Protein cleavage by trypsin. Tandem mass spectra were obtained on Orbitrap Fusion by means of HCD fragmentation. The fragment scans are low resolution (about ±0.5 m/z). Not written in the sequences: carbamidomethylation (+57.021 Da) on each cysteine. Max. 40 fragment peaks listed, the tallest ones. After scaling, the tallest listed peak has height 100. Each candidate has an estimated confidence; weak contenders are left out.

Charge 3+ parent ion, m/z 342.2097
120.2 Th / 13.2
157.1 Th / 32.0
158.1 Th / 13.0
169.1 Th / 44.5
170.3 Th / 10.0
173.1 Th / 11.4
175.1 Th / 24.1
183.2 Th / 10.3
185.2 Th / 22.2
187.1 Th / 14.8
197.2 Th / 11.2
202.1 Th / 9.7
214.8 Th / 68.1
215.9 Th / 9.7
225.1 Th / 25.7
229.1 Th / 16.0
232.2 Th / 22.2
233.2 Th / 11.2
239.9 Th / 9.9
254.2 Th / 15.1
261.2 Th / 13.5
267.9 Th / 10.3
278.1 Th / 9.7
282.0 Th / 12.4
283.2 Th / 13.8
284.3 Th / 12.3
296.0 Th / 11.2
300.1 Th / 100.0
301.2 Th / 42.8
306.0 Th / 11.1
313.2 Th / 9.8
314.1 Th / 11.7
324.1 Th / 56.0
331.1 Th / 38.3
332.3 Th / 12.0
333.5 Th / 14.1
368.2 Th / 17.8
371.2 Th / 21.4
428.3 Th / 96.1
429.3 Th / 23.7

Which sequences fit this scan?
AIDALIPVGR
P(correct): 99%

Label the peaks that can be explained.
{"y1": 175.1, "y2": 232.2, "y3": 331.1, "y4": 428.3, "y4^2+": 214.8, "b2": 185.2, "b3": 300.1, "b4": 371.2, "y3-H2O": 313.2, "y1-H2O or a2": 157.1, "y4 13C": 429.3}